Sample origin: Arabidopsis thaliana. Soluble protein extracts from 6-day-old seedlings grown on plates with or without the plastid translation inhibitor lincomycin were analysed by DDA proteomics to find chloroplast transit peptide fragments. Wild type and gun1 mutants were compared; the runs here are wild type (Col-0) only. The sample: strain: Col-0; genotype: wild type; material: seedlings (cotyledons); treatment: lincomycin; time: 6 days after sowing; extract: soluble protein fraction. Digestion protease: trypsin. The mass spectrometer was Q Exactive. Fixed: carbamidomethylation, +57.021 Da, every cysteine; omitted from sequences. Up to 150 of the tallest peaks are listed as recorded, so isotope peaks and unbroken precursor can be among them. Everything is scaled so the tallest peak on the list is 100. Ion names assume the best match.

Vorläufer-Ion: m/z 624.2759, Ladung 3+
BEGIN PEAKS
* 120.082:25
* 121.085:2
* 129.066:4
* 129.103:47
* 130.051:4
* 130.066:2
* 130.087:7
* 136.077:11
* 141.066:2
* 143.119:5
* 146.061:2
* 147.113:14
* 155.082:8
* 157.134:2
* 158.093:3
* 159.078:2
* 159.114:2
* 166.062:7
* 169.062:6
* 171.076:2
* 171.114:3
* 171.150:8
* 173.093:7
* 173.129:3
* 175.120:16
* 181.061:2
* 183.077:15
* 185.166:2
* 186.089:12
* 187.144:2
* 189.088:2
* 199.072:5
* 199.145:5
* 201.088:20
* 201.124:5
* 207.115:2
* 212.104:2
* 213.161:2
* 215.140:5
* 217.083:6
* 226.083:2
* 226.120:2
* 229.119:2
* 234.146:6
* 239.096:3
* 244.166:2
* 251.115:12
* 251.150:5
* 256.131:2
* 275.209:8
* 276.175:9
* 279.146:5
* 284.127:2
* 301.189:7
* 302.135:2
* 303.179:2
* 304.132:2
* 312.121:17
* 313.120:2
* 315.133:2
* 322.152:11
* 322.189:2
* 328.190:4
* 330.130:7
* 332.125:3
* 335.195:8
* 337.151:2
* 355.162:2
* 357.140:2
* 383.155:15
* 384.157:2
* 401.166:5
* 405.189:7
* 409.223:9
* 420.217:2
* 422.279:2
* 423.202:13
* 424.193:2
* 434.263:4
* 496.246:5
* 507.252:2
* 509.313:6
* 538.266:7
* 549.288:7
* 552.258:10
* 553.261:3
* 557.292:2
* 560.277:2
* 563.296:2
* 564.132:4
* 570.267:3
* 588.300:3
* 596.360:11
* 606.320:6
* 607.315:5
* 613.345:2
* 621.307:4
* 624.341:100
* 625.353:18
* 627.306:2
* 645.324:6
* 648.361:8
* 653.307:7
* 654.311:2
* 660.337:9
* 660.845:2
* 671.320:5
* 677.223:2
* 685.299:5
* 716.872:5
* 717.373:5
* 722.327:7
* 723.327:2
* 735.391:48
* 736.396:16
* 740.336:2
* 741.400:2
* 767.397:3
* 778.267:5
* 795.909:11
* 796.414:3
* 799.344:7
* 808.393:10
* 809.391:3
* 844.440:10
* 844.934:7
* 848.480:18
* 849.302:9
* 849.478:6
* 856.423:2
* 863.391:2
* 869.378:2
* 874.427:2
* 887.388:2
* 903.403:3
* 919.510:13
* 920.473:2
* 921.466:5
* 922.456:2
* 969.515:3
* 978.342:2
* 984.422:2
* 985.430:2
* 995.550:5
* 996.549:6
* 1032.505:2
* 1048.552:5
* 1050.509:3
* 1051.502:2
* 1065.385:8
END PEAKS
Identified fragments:
mz,ion
120.082,F immonium
175.120,y1
423.202,b4
251.115,b2
322.152,b3
552.258,b5-H2O
409.223,y3
653.307,b6-H2O
405.189,b4-H2O
538.266,y4
799.344,y6
671.320,b6
685.299,y5
570.267,b5
553.261,b5-H2O isotope
158.093,y1-NH3
740.336,b7-H2O
654.311,b6-H2O isotope
869.378,b8-H2O
322.189,y2
984.422,y8
212.104,b4++
985.430,y8 isotope
887.388,b8
121.085,F immonium isotope
Candidates, best first:
* (+42.01)-AHATFTSEGQNM(+15.99)ESFR (confidence 0.99)
Modifications: acetylation on the N-terminus and oxidation on M12
Calculated monoisotopic mass: 1869.7952 Da
Error: +5.7 ppm
Bond coverage: 12 of 15
Observed mass: 1869.806 Da